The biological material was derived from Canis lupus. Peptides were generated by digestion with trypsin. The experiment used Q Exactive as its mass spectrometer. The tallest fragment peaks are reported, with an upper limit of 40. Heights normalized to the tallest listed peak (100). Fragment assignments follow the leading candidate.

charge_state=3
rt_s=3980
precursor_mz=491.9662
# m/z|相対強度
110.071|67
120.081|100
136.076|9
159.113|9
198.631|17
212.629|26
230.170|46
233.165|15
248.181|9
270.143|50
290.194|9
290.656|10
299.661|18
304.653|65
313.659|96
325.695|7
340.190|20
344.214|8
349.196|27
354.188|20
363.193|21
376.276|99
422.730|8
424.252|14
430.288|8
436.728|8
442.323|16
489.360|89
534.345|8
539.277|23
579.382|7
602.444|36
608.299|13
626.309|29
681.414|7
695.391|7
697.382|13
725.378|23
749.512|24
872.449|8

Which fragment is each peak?
  376.276 y(1) +K(+229.16)
  489.360 y(2) +L
  602.444 y(3) +L
  749.512 y(4) +F
  424.252 b(2) +(+229.16)-GH
  212.629 b(2) 2+
  539.277 b(3) +N(+0.98)
  270.143 b(3) 2+
  626.309 b(4) +S
  313.659 b(4) 2+
  725.378 b(5) +V
  363.193 b(5) 2+
  872.449 b(6) +F
  436.728 b(6) 2+
  608.299 b(4)-H2O
  304.653 b(4)-H2O 2+
  354.188 b(5)-H2O 2+
  697.382 a(5)
  110.071 H immonium
  120.081 F immonium
  230.170 cleaved tag

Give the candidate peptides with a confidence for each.
(+229.16)-GHN(+0.98)SVFLLK(+229.16) [confident, 99%]